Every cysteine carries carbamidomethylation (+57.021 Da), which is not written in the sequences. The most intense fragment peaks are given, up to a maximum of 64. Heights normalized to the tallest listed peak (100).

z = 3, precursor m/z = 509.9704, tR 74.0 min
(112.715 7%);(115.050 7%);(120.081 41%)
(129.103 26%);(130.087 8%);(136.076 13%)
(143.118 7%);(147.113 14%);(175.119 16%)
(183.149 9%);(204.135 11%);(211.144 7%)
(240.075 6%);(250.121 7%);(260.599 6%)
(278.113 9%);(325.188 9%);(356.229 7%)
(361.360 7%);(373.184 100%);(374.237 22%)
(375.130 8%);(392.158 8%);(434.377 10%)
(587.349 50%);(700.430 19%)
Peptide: NYNPLLILGGVGLGK
Match confidence: 0.99
Runners-up: none
Modifications: none; Elemental formula: C71H118N18O19; Mass error: +4.8 ppm; Matched intensity: 49%; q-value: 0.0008; Measured neutral mass: 1526.889 Da
Labelled peaks:
587.35	y7
129.10	y1-H2O
374.24	y4
700.43	y8
147.11	y1
136.08	imm(Y)
204.14	y2
278.11	b2
325.19	int NPL
375.13	b3-NH3
392.16	b3
130.09	y1-NH3
250.12	a2
356.23	y4-H2O

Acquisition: The proteins were cleaved with trypsin. Data acquired on Q Exactive.